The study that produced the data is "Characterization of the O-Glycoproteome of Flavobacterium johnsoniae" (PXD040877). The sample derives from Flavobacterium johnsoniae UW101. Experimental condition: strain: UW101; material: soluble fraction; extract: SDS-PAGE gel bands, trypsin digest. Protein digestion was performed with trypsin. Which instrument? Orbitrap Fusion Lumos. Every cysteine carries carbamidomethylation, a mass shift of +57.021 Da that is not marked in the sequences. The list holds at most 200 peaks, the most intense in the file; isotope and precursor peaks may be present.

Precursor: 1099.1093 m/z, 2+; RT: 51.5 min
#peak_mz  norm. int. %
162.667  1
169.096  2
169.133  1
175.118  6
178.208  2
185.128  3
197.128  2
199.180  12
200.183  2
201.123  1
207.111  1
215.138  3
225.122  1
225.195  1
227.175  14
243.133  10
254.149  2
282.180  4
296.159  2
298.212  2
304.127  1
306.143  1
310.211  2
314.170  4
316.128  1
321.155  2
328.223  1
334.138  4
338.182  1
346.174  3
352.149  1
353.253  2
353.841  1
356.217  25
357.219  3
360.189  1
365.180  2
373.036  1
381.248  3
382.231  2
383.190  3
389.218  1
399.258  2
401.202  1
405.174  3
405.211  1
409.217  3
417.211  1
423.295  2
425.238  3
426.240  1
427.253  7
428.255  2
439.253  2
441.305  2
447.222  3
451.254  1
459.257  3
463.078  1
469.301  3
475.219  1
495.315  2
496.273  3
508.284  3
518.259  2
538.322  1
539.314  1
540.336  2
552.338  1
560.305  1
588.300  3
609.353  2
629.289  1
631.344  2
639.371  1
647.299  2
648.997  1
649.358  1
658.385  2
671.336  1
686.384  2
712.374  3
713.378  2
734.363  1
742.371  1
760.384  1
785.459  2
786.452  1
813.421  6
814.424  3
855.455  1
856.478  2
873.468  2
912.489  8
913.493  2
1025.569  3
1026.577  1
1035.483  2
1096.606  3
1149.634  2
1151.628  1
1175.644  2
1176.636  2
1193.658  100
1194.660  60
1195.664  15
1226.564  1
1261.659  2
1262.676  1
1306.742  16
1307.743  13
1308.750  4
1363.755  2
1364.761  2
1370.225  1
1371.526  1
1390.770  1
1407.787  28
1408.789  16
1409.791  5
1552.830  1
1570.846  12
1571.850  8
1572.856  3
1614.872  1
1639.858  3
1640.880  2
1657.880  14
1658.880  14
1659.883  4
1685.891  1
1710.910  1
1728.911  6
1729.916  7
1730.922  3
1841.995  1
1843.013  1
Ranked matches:
* IIELASYTLPAIVTGFVAYR - secure, 99%
Chemical formula: C105H165N23O28
Calculated mass: 2196.2194 Da
Mass error: -7.0 ppm
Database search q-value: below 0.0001
Precursor neutral mass: 2196.204 Da
Labelled peaks: 175.118 y1 | 338.182 y2 | 409.217 y3 | 508.284 y4 | 712.374 y6 | 813.421 y7 | 912.489 y8 | 1025.569 y9 | 1096.606 y10 | 1193.658 y11 | 1306.742 y12 | 1407.787 y13 | 1570.846 y14 | 1657.880 y15 | 1728.911 y16 | 1841.995 y17 | 227.175 b2 | 356.217 b3 | 469.301 b4 | 540.336 b5 | 321.155 y2-NH3 | 1175.644 y11-H2O | 1176.636 y11-NH3 | 1390.770 y13-NH3 | 1552.830 y14-H2O | 1639.858 y15-H2O | 1710.910 y16-H2O | 609.353 b6-H2O | 873.468 b8-H2O | 199.180 a2 | 328.223 a3 | 441.305 a4 | 169.096 int(PA) | 185.128 int(LA) | 197.128 int(TL-H2O) | 201.123 int(VT) | 215.138 int(TL) | 225.122 int(IE-H2O) | 243.133 int(IE) | 282.180 int(LPA) | 296.159 int(ELA-H2O) | 306.143 int(TGF) | 314.170 int(ELA) | 334.138 int(SYT-H2O) | 352.149 int(SYT) | 381.248 int(PAIV) | 401.202 int(ELAS) | 405.211 int(VTGF) | 427.253 int(IELA) | 539.314 int(PAIVTG) | 200.183 a2 13C | 357.219 b3 13C | 428.255 int(IELA) 13C | 713.378 y6 13C | 814.424 y7 13C | 913.493 y8 13C | 1026.577 y9 13C | 1194.660 y11 13C | 1195.664 y11 13C2 | 1307.743 y12 13C | 1308.750 y12 13C2 | 1408.789 y13 13C | 1409.791 y13 13C2 | 1571.850 y14 13C | 1572.856 y14 13C2 | 1658.880 y15 13C | 1659.883 y15 13C2 | 1729.916 y16 13C | 1730.922 y16 13C2 | 1843.013 y17 13C